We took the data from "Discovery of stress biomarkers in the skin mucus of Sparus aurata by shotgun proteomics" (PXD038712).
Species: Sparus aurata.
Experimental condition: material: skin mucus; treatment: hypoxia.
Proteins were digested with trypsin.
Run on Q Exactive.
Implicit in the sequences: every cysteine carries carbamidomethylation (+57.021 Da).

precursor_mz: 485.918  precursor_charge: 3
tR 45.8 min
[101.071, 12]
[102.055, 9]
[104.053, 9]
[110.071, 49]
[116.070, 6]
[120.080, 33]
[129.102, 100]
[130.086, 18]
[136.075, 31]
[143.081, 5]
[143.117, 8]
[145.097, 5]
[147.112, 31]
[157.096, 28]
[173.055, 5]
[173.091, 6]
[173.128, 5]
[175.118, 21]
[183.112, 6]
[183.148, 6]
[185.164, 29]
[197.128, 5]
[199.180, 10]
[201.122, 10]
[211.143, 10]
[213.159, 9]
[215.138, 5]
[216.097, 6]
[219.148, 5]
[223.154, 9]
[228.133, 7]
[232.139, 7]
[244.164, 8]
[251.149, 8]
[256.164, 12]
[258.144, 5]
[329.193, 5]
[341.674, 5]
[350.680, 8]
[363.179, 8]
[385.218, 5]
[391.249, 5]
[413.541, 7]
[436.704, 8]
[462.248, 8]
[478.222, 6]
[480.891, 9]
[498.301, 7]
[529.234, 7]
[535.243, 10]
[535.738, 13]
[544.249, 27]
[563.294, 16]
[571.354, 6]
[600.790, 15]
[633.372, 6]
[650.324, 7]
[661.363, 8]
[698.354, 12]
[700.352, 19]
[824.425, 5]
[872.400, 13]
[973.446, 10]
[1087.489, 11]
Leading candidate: GVVINTGDHTVMGR
Confidence: almost certain
Mods: none
Formula: C60H102N20O20S
Explained intensity: 61%
Bonds covered: 11 of 13
Order taken from the database: G1-V2, G7-D8
Peaks accounted for:
129.102	a2
110.071	imm(H)
185.164	int(VI-CO)
157.096	b2
544.249	y10++
175.118	y1
700.352	y6
563.294	y5
600.790	y11++
535.738	y10-NH3++
872.400	y8
256.164	b3
1087.489	y10
535.243	y10-H2O++
201.122	int(TV)
973.446	y9
104.053	imm(M)
213.159	int(VI)
462.248	y4
350.680	y6++
436.704	y8++
363.179	y3
232.139	y2
228.133	int(IN)
650.324	y12++
183.112	int(TV-H2O)
478.222	y9-H2O++
216.097	int(NT)
173.055	int(GD)
173.128	int(TV-CO)
341.674	y6-H2O++